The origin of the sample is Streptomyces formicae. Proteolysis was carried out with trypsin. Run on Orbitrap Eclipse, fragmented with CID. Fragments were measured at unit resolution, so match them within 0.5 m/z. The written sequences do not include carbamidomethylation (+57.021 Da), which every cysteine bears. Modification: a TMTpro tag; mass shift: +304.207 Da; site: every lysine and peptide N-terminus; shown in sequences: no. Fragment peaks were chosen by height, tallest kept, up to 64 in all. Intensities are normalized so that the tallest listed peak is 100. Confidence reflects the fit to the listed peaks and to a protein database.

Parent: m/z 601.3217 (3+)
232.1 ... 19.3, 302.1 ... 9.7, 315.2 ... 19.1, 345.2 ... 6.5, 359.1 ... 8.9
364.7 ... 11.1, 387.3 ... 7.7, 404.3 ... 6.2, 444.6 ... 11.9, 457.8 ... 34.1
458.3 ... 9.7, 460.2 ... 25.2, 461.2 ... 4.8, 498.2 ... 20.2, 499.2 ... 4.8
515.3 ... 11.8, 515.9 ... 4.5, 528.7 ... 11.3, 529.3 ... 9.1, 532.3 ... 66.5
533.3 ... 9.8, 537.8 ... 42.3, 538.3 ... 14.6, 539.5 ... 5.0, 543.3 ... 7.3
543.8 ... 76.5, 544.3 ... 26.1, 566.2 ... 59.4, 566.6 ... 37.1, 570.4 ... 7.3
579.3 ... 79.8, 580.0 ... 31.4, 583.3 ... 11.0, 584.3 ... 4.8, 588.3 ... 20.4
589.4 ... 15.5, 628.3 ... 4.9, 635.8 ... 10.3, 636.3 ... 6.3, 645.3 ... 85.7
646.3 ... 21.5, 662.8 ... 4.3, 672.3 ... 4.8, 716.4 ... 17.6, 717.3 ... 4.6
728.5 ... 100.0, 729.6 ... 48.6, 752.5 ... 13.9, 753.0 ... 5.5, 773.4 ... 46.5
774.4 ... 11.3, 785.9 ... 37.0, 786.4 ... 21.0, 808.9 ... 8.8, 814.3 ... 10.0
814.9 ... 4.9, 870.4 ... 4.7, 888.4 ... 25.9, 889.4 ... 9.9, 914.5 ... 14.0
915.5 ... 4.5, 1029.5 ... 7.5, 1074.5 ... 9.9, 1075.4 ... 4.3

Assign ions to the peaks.
| m/z | ion |
|---|---|
| 232.1 | y2 |
| 315.2 | b4^2+ |
| 345.2 | y3 |
| 359.1 | y7^2+ |
| 364.7 | b5^2+ |
| 387.3 | y8^2+ |
| 404.3 | b1 |
| 444.6 | y9^2+ |
| 457.8 | b6^2+ |
| 460.2 | y4 |
| 515.3 | b7^2+ |
| 528.7 | y10-18^2+ |
| 532.3 | b3 |
| 533.3 | b3 13C |
| 537.8 | y10^2+ |
| 543.8 | b8^2+ |
| 579.3 | b9^2+ |
| 588.3 | y5 |
| 628.3 | y6-17 |
| 635.8 | y12^2+ |
| 645.3 | y6 |
| 646.3 | y6 13C |
| 716.4 | y7 |
| 717.3 | y7 13C |
| 728.5 | b5 |
| 773.4 | y8 |
| 774.4 | y8 13C |
| 785.9 | b13^2+ |
| 814.3 | b14^2+ |
| 870.4 | y9-18 |
| 888.4 | y9 |
| 889.4 | y9 13C |
| 914.5 | b6 |
| 915.5 | b6 13C |
| 1029.5 | b7 |
| 1074.5 | y10 |
| 1075.4 | y10 13C |

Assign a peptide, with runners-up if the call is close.
1) VGAPVWDGAGQDLGR - 0.99